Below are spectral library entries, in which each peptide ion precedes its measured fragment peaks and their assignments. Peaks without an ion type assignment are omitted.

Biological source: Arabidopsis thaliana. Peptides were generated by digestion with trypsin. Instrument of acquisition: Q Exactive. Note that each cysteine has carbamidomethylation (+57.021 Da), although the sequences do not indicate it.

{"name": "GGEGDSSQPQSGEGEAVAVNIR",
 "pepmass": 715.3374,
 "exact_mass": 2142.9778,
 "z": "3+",
 "msms": {"143.1190": [13, "int. AV-CO"], "158.0930": [5, "y1-NH3"], "171.1140": [7, "int. AV"], "175.1200": [22, "y1"], "187.0730": [20, "int. GE"], "226.1200": [19, "int. QP"], "228.1360": [4, "int. NI"], "244.0930": [9, "b3"], "258.1110": [4, "int. GEA"], "341.2210": [5, "int. AVAV"], "402.2480": [15, "y3"], "416.1450": [5, "b5"], "501.3180": [36, "y4"], "572.3550": [100, "y5"], "671.4230": [54, "y6"], "700.2580": [15, "b8-H2O"], "718.2640": [18, "b8"], "742.4600": [40, "y7"], "871.5010": [7, "y8"], "928.5310": [29, "y9"], "1114.5850": [7, "y11"], "1201.6130": [20, "y12"]}}
Est. probability: 0.99

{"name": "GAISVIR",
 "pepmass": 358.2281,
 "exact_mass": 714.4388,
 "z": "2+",
 "msms": {"129.0670": [7, "b2"], "158.0930": [4, "y1-NH3"], "159.1140": [3, "int. SV-CO"], "173.1290": [4, "int. IS-CO"], "175.1200": [20, "y1"], "187.1090": [4, "int. SV"], "201.1230": [4, "int. IS"], "213.1610": [1, "int. VI"], "242.1520": [1, "b3"], "271.1780": [12, "y2-NH3"], "288.2040": [6, "y2"], "300.1930": [2, "int. ISV"], "387.2730": [16, "y3"], "456.2940": [2, "y4-H2O"], "457.2800": [2, "y4-NH3"], "474.3060": [100, "y4"], "570.3650": [2, "y5-NH3"], "587.3920": [25, "y5"]}}
Est. probability: 0.99

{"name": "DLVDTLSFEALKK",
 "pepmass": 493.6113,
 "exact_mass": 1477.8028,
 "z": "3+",
 "msms": {"120.0820": [13, "Imm-F"], "129.1030": [14, "y1-H2O"], "130.0870": [6, "y1-NH3"], "147.1140": [11, "y1"], "187.1090": [6, "int. VD-CO"], "187.1450": [11, "int. TL-CO"], "189.0880": [6, "int. DT-CO"], "199.0730": [3, "int. DT-H2O"], "201.1250": [100, "a2"], "207.1140": [3, "int. SF-CO"], "215.1040": [11, "int. VD"], "215.1410": [3, "int. TL"], "217.0830": [9, "int. DT"], "229.1190": [21, "b2"], "235.1080": [6, "int. SF"], "242.1870": [4, "int. LK"], "249.1250": [3, "int. FE-CO"], "275.2090": [8, "y2"], "277.1200": [3, "int. FE"], "298.1430": [6, "int. VDT-H2O"], "316.1520": [10, "int. VDT"], "348.1570": [4, "int. FEA"], "364.1510": [3, "int. SFE"], "388.2910": [4, "y3"], "435.1880": [6, "int. SFEA"], "459.3310": [6, "y4"], "468.2840": [4, "y8^2"], "518.8070": [3, "y9^2"], "567.3190": [1, "y10-H2O^2"], "576.3210": [5, "y10^2"], "588.3750": [8, "y5"], "625.8510": [2, "y11^2"], "735.4440": [12, "y6"], "822.4770": [40, "y7"], "935.5660": [12, "y8"], "1036.6140": [7, "y9"], "1133.6169": [1, "y10-H2O"], "1151.6331": [4, "y10"]}}
Est. probability: 0.99

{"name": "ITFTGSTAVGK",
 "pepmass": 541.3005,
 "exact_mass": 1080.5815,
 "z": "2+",
 "msms": {"120.0820": [100, "Imm-F"], "129.1030": [41, "y1-H2O"], "130.0870": [14, "y1-NH3"], "143.1180": [16, "int. AV-CO"], "147.1140": [22, "y1"], "171.1140": [7, "int. AV"], "186.1250": [7, "y2-H2O"], "187.1450": [73, "a2"], "197.1290": [28, "b2-H2O"], "204.1360": [33, "y2"], "215.1400": [38, "b2"], "221.1300": [43, "int. TF-CO"], "249.1250": [19, "int. TF"], "303.2040": [23, "y3"], "317.1480": [8, "int. GSTA"], "344.2000": [11, "b3-H2O"], "374.2420": [14, "y4"], "425.2290": [8, "y9-H2O^2"], "475.2910": [10, "y5"], "562.3260": [9, "y6"], "601.3390": [10, "y7-H2O"], "619.3440": [65, "y7"], "702.3870": [8, "y8-H2O"], "720.3940": [69, "y8"], "849.4480": [11, "y9-H2O"], "867.4620": [69, "y9"], "950.4930": [9, "y10-H2O"], "968.5110": [32, "y10"]}}
Est. probability: 0.99

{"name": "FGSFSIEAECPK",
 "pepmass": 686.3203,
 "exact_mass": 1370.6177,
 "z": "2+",
 "msms": {"120.0820": [100, "Imm-F"], "129.1030": [60, "y1-H2O"], "130.0870": [24, "y1-NH3"], "147.1140": [40, "y1"], "205.0980": [13, "b2"], "244.1670": [16, "y2"], "274.1190": [11, "b3-H2O"], "292.1300": [32, "b3"], "604.2810": [11, "y5"], "733.3220": [21, "y6"], "846.4140": [16, "y7"], "933.4410": [23, "y8"]}}
Est. probability: 0.99